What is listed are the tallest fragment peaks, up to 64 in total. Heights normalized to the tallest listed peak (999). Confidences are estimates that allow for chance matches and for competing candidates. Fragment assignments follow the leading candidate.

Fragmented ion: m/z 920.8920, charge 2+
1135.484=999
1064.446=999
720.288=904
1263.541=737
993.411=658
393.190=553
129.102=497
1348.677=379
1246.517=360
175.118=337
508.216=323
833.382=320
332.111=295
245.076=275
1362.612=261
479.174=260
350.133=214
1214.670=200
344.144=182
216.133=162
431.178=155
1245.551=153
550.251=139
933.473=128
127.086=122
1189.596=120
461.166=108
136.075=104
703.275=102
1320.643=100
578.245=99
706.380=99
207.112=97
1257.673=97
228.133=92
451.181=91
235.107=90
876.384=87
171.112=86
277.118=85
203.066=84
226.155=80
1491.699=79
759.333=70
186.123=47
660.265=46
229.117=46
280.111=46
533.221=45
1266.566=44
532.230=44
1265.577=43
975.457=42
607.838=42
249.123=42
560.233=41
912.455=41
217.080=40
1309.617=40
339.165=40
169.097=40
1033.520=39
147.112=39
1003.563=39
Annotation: 1135.484 -> y10; 1064.446 -> y9; 1263.541 -> y11; 993.411 -> y8; 393.190 -> y3; 1246.517 -> y11-NH3; 175.118 -> y1; 508.216 -> y4; 833.382 -> y7; 245.076 -> int DE; 1362.612 -> y12; 479.174 -> b4; 350.133 -> b3; 344.144 -> int DEV; 431.178 -> int SDEV; 550.251 -> a5; 461.166 -> b4-H2O; 703.275 -> y6-NH3; 578.245 -> b5; 207.112 -> a2; 228.133 -> int VQ; 451.181 -> a4; 235.107 -> b2; 203.066 -> int SD; 759.333 -> b7-H2O; 229.117 -> int EV; 560.233 -> b5-H2O; 217.080 -> int DE-CO
Match: FSDEVQAAC(+57.02)LPDDSMR [almost certain, 99%]
Mods: carbamidomethylation on C9
Elemental formula: C75H117N21O29S2
Precursor mass error: -4.0 ppm
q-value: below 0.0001
Protein match: Peptidase S1 domain-containing protein (DPMN_026703, A0A9D4RDS5)
Location: 100-115
Precursor neutral mass: 1839.769 Da

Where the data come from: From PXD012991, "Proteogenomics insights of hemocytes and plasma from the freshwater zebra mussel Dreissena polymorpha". The biological source of the sample is Dreissena polymorpha. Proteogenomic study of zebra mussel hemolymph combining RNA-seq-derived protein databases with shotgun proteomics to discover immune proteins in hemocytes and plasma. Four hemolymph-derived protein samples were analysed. Proteolysis: trypsin. Note that the instrument was Q Exactive.